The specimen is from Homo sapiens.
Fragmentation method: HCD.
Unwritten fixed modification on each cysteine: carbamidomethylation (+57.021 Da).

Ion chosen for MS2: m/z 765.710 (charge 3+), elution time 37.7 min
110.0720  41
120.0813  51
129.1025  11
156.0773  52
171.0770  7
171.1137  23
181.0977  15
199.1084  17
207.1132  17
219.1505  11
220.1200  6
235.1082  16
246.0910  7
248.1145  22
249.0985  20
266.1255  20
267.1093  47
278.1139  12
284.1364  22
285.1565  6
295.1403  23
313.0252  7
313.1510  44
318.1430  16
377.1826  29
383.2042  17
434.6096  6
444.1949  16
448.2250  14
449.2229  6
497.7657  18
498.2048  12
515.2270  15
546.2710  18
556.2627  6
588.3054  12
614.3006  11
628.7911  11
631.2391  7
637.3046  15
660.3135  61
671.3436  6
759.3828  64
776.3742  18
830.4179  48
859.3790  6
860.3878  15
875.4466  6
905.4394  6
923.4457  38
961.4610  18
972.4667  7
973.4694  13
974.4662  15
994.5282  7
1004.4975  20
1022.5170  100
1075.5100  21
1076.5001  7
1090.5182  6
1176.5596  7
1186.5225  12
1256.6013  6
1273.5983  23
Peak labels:
1022.5170  b9
759.3828  y6
660.3135  y5
156.0773  y1
120.0813  imm F
830.4179  y7
267.1093  y2-17
313.1510  int(PTN)
110.0720  imm H
923.4457  b8
377.1826  int(VNY)
295.1403  int(PTN-18)
1273.5983  y11
171.1137  int(AV)
284.1364  y2
1075.5100  y9
266.1255  y2-18
1004.4975  b9-18
776.3742  b7
961.4610  y8
546.2710  y4
383.2042  y3
207.1132  int(SF-28)
199.1084  int(PT)
235.1082  int(SF)
444.1949  int(PTNM)
181.0977  int(PT-18)
637.3046  y11^2
515.2270  int(PTNMA)
588.3054  b5
278.1139  int(NY)
628.7911  y11-17^2
614.3006  int(PTNMAV)
129.1025  b2^2
1176.5596  y10
246.0910  int(NM)
994.5282  a9
905.4394  b8-18
285.1565  int(AVN)
671.3436  b6-18
Possible identities:
1. KKDSETSFVPTNMAVNYVQH: almost certain, 99%
Formula: C100H155N27O33S
Matched intensity: 80%
Protein: Splicing factor C9orf78 (C9orf78, Q9NZ63)
Precursor neutral mass: 2294.108 Da